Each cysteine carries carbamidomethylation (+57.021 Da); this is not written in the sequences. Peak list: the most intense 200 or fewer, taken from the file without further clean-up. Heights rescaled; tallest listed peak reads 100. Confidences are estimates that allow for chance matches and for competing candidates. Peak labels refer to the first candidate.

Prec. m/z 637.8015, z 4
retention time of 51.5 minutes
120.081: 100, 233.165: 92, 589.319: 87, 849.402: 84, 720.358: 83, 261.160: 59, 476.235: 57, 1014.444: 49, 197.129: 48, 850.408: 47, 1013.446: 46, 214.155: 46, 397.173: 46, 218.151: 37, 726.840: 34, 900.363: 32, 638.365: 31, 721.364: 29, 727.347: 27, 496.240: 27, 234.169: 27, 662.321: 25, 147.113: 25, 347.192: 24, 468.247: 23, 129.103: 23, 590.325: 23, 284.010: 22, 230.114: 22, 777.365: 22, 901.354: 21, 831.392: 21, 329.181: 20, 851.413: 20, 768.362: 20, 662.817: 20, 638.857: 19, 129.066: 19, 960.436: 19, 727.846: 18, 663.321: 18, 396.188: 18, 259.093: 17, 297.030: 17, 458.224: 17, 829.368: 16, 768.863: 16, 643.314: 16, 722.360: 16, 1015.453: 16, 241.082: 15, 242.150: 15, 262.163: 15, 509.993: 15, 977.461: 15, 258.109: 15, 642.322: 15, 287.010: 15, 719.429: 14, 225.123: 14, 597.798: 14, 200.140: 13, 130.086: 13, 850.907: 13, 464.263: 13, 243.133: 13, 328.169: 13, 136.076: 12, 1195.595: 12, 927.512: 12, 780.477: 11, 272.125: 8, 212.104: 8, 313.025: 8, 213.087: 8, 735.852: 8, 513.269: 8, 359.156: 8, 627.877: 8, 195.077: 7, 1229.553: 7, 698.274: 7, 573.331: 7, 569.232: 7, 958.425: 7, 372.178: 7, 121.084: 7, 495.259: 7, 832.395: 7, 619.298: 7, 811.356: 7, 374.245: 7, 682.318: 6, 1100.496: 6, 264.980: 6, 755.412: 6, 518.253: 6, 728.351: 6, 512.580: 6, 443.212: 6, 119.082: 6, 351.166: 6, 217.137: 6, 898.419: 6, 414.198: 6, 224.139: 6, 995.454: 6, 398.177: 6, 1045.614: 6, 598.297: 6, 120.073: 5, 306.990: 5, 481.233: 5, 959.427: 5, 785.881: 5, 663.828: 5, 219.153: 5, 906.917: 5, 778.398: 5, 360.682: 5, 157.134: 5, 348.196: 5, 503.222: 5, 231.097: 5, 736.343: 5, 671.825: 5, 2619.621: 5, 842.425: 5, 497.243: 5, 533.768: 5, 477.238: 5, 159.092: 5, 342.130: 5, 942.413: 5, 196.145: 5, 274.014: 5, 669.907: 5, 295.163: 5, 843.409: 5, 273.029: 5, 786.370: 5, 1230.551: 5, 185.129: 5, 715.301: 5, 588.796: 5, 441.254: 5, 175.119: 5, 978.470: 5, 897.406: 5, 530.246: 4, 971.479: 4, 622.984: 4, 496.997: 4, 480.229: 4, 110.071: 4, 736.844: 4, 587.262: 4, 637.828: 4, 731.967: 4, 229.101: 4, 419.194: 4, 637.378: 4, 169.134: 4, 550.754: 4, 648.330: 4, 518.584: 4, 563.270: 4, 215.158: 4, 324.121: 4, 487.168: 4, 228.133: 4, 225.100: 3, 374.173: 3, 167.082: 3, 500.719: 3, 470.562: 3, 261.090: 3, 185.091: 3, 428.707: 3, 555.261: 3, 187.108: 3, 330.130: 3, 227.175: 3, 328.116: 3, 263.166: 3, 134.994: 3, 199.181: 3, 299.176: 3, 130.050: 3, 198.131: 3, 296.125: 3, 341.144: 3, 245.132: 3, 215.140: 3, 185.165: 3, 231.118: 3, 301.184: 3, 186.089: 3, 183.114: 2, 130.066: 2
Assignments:
120.081,immonium F
233.165,int(FI-CO)
589.319,y5
849.402,y7
720.358,y6
261.160,int(FI)
476.235,y4
850.408,y7 iso1
214.155,a2
397.173,b4-NH3
218.151,y2
726.840,b13-H2O++
721.364,y6 iso1
727.347,b13-H2O++ iso1
496.240,b5-NH3
234.169,int(FI-CO) iso1
662.321,b12-H2O++
147.113,y1
347.192,y3
129.103,y1-H2O
590.325,y5 iso1
230.114,int(TQ)
777.365,b14-H2O++
831.392,y7-H2O
329.181,y3-H2O
851.413,y7 iso2
662.817,b12-H2O++ iso1
960.436,y8-NH3
727.846,b13-H2O++ iso2
663.321,b12-H2O++ iso2
396.188,b4-H2O
259.093,int(EE)
458.224,y4-H2O
643.314,b6-NH3
241.082,int(EE-H2O)
242.150,b2
262.163,int(FI) iso1
977.461,y8
258.109,int(QE)
642.322,b6-H2O
225.123,b2-NH3
597.798,b11-H2O++
200.140,y2-H2O
130.086,y1-NH3
243.133,int(LE)
272.125,int(GDV)
212.104,int(TQ-H2O)
213.087,int(ET-H2O)
735.852,b13++
513.269,b5
359.156,int(ETQ)
372.178,int(LEE)
121.084,immonium F iso1
495.259,b5-H2O
832.395,y7-H2O iso1
755.412,b7-H2O
728.351,b13-H2O++ iso3
443.212,int(LEEA)
217.137,int(ML-CO)
414.198,b4
224.139,b2-H2O
398.177,b4-NH3 iso1
598.297,b11-H2O++ iso1
663.828,b12-H2O++ iso3
219.153,y2 iso1
360.682,y6++
348.196,y3 iso1
231.097,int(ET)
497.243,b5-NH3 iso1
533.768,b10-H2O++
477.238,y4 iso1
295.163,y5++
786.370,b14++
978.470,y8 iso1
480.229,y8-H2O++
110.071,immonium H
419.194,int(GDVF)
215.158,a2 iso1
225.100,int(SH)
374.173,int(EML)
261.090,int(EM)
330.130,int(EEA)
263.166,int(FI) iso2
341.144,int(ETQ-H2O)
245.132,int(ML)
215.140,int(LE-CO)
231.118,int(TQ) iso1
Proposed peptide: QIGDVFISHSQEETQEMLEEAK (confident, 99%)
Backbone bonds with an ion: 12 of 21
Order taken from the database: Q1-I2, G3-D4, F6-E13

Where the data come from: Taxonomy: Homo sapiens. Fragmentation technique: HCD.